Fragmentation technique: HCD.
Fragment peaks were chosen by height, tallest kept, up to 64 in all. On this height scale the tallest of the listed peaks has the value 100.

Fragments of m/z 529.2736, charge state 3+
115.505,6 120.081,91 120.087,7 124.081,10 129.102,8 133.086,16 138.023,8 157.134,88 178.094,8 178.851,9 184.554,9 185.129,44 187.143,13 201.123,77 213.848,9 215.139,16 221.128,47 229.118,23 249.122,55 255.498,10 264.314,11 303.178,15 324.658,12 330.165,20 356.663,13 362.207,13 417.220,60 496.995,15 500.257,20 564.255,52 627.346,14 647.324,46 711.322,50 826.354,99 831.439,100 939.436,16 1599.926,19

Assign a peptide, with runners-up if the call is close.
ALTFITLDFM[Oxidation]NQR (very strong)

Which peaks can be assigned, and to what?
303.18,y2
417.22,y3
564.26,y4
711.32,y5
826.35,y6
939.44,y7
185.13,b2
500.26,y4-CH4SO
647.32,y5-CH4SO
157.13,a2
187.14,internal LT-CO
201.12,internal LD-CO
215.14,internal LT
221.13,internal TF-CO
229.12,internal LD
249.12,internal TF
330.17,internal TLD
362.21,internal LTF
120.08,Imm-F